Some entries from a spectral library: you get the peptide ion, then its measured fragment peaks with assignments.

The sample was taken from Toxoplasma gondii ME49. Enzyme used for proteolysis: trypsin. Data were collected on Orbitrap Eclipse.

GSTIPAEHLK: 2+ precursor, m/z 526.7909
84.080	18	Imm-K-NH3
86.096	169	Imm-L/I
99.055	22	?
110.071	36	Imm-H
129.102	20	y1-H2O
130.086	15	y1-NH3
131.081	17	?
136.075	41	?
147.112	20	y1
169.133	43	?
175.119	28	?
182.092	19	?
187.144	72	?
197.127	17	?
210.087	142	?
228.098	359	b3-H2O
246.108	77	b3
249.091	19	?
251.150	42	int. HL
267.108	25	int. EH
277.085	23	?
293.113	14	?
295.176	80	?
313.187	83	?
323.172	22	?
331.200	21	?
341.182	57	b4-H2O
347.698	136	y6 2+
366.139	30	?
397.256	82	y3
407.203	48	?
408.129	27	?
435.200	124	int. PAEH
479.225	22	?
487.262	15	?
520.286	66	?
546.300	65	?
548.283	160	int. PAEHL
566.292	23	?
597.337	41	y5
601.351	16	?
633.870	14	?
645.370	47	?
676.371	33	y6-H2O
694.389	999	y6
731.407	14	?
776.406	37	?
807.466	27	y7
894.466	21	?
908.520	29	y8
915.433	18	?
Probability correct: 99%

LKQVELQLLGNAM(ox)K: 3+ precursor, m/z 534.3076
101.071	218	Imm-Q
102.054	110	Imm-E
110.071	310	?
114.863	115	?
116.070	120	?
120.080	568	?
129.066	181	?
129.102	680	y1-H2O
130.086	177	y1-NH3
136.075	742	?
147.112	310	y1
169.133	209	?
173.093	160	?
175.119	334	?
181.525	220	?
185.092	171	?
197.129	227	?
201.124	223	?
217.134	208	?
219.113	187	?
243.930	186	?
244.166	269	?
249.161	497	?
365.186	195	y3
449.200	199	?
472.252	717	y5-CH4SO
485.253	238	?
536.250	999	y5
585.337	498	y6-CH4SO
598.356	451	b5
649.339	627	y6
698.420	477	y7-CH4SO
711.437	406	b6
762.423	410	y7
773.449	485	?
791.430	371	?
839.500	508	b7
853.470	268	?
952.584	256	b8
Probability correct: 99%

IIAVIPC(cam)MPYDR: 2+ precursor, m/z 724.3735
100.572	14	?
101.071	23	?
102.055	22	?
110.070	67	?
115.086	17	?
120.072	19	?
120.080	210	?
123.369	18	?
129.065	17	?
129.101	115	?
130.065	23	?
130.086	28	?
136.075	172	Imm-Y
143.117	67	?
147.112	42	?
159.114	31	?
169.096	22	?
169.132	26	?
171.112	86	?
173.128	62	?
175.118	144	y1
181.496	67	?
183.112	26	?
183.149	47	?
185.128	41	?
185.166	26	?
187.108	23	?
199.180	236	a2
200.140	28	?
201.123	56	?
211.144	58	?
215.138	39	?
225.101	23	?
226.120	25	?
227.101	26	?
227.175	239	b2
229.119	22	?
233.164	30	?
240.135	26	?
242.149	28	?
243.134	34	?
244.165	74	?
251.150	29	?
268.167	26	?
280.168	24	?
284.128	31	?
284.160	254	?
284.197	121	int. IAV
298.212	244	b3
300.156	32	?
318.181	44	?
342.150	46	?
347.107	29	?
369.286	131	a4
383.230	34	?
397.281	217	b4
411.297	30	?
425.187	103	?
443.197	155	?
459.252	45	?
469.697	72	y7 2+
521.255	29	?
528.263	31	?
550.259	48	y4
579.328	37	?
601.293	28	?
620.320	28	?
625.307	74	?
641.355	37	?
642.355	47	?
647.137	28	?
659.373	68	?
689.317	30	?
692.407	69	?
729.361	27	?
734.404	34	?
758.442	130	?
764.387	32	?
786.939	34	?
794.912	32	?
805.498	51	?
822.431	48	?
830.474	38	?
847.503	46	?
865.418	64	?
870.975	487	?
871.465	66	?
927.511	48	?
938.386	999	y7
946.547	37	?
1001.052	94	?
1051.470	231	y8
1132.633	31	?
1150.537	90	y9
1156.543	39	?
1182.632	39	?
1205.644	47	?
1221.578	263	y10
Probability correct: 99%